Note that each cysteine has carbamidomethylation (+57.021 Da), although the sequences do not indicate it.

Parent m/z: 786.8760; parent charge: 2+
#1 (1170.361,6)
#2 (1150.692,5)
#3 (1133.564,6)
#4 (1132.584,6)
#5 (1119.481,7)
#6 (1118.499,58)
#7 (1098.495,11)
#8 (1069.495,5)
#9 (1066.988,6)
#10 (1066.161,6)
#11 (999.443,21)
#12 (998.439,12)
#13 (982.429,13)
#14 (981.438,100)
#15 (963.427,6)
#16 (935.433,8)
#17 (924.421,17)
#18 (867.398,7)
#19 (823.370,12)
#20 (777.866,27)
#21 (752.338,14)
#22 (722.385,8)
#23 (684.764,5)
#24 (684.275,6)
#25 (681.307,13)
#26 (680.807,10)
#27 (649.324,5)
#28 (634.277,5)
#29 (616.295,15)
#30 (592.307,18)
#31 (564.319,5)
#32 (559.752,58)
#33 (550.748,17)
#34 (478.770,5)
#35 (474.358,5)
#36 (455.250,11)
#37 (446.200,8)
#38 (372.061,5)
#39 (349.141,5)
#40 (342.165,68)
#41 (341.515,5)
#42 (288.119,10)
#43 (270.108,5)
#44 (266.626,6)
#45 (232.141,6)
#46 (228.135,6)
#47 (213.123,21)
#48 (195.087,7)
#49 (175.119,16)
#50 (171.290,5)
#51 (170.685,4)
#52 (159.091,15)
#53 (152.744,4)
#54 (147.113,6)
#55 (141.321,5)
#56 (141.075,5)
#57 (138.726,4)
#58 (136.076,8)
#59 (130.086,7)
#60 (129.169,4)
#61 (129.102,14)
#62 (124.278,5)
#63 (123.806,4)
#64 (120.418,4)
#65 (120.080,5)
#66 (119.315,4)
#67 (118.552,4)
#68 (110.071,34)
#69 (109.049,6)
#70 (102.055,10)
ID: [Acetyl]-GIEIHGTAASTCTGR
P(correct): 99%
Not ruled out: n/a
Theoretical neutral mass: 1571.7362 Da | Mass error: +0.8 ppm | Cleavages seen: 9 of 14 | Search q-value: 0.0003 | Protein's organism: Marchantia polymorpha | Order not shown by the fragments: G1-I2, A9-T13
Ions assigned:
102.055 imm(E)
110.071 imm(H)
175.119 y1
195.087 HG internal
213.123 b2
232.141 y2
342.165 b3
455.250 b4
550.748 y11-18^2+
559.752 y11^2+
592.307 b5
616.295 y12^2+
649.324 b6
680.807 y13^2+
681.307 y13^2+ M+1
752.338 y7
777.866 precursor-18^2+
823.370 y8
924.421 y9
963.427 y10-18
981.438 y10
1118.499 y11

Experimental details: Species of origin: Marchantia polymorpha. The sample: run type: fraction series; material: thallus with rhizoids; pooled conditions: Tak-1, Tak-2, Mpfer-1, Mpmri-1; extract: strong cation exchange fractionation; fraction: SCX fraction 5. Digestion protease: trypsin. The measurements used Q Exactive Plus as the mass spectrometer and HCD for fragmentation.